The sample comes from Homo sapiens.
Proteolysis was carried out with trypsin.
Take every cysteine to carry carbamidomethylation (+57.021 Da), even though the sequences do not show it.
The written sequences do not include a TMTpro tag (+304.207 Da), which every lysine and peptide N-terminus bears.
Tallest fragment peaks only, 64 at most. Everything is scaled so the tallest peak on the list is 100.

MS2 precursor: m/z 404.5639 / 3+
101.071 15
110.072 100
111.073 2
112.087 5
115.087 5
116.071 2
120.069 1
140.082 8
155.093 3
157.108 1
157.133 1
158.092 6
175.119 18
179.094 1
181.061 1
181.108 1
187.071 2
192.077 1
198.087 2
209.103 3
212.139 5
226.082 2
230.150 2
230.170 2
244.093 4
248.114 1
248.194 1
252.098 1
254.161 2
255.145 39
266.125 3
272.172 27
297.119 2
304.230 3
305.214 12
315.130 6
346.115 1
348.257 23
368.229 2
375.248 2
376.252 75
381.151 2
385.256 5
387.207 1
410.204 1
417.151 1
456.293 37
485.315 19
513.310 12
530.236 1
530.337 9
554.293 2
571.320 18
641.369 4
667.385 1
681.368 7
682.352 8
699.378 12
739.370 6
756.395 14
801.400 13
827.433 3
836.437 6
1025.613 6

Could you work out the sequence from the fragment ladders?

Precursor m/z = 404.5639, charge = 3+, neutral mass = 1210.670 Da.

Beginning at water plus a proton (19.018), read the y ions from the C-terminus:
y1 175.119: +156.101 = R
y2 272.172: +97.053 = P
y3 385.256: +113.084 = L/I
y4 456.293: +71.037 = A
y5 571.320: +115.027 = D
y6 699.378: +128.058 = Q
y7 836.437: +137.059 = H
MH+ exceeds the last y ion by 375.24, corresponding to A with the terminal +304.21

The b series is read from the N-terminus and starts from a proton (1.007):
b1 376.252: +375.245 = A with the terminal +304.21
b2 513.310: +137.058 = H
b3 641.369: +128.059 = Q
b4 756.395: +115.026 = D
b5 827.433: +71.038 = A
Subtracting water and the last b ion from MH+: 366.23 = a gap that this step does not resolve

Result: AHQDALPR, 1210.674 Da (calculated). These steps cannot tell L from I.

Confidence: 99%
Labelled peaks:
mz,ion
175.119,y1+
272.172,y2+
385.256,y3+
456.293,y4+
571.320,y5+
699.378,y6+
836.437,y7+
376.252,b1+
513.310,b2+
641.369,b3+
756.395,b4+
827.433,b5+
157.108,y1-H2O+
158.092,y1-NH3+
254.161,y2-H2O+
255.145,y2-NH3+
368.229,y3-NH3+
554.293,y5-NH3+
681.368,y6-H2O+
682.352,y6-NH3+
739.370,b4-NH3+
348.257,a1+
485.315,a2+
187.071,internal DA
244.093,internal QD
266.125,internal HQ
315.130,internal QDA
381.151,internal HQD
101.071,Imm-Q
110.072,Imm-H
112.087,Imm-R-NH3
305.214,whole tag
111.073,Imm-H M+1